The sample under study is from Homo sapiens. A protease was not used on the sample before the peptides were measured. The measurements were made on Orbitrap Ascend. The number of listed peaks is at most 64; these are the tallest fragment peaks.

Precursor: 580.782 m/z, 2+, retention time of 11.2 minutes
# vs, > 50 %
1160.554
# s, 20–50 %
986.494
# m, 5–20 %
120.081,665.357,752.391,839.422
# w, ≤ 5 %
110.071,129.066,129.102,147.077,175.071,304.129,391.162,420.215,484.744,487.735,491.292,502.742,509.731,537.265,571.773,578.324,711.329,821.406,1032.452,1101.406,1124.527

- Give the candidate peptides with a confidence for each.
  SSFSSSSSTRK (confidence 0.99)

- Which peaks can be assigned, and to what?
  120.081 (Imm-F) | 129.102 (y(1)-H2O) | 147.077 (a(2)) | 175.071 (b(2)) | 304.129 (b(3)-H2O) | 391.162 (b(4)-H2O) | 420.215 (y(8)++) | 484.744 (y(9)-H2O++) | 491.292 (y(4)) | 537.265 (y(10)++) | 571.773 (precursor-H2O++) | 578.324 (y(5)) | 665.357 (y(6)) | 752.391 (y(7)) | 821.406 (y(8)-H2O) | 839.422 (y(8)) | 986.494 (y(9)) | 1160.554 (precursor)

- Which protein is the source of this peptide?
  Cyclin-T1 (CCNT1, O60563), residues 563 to 573.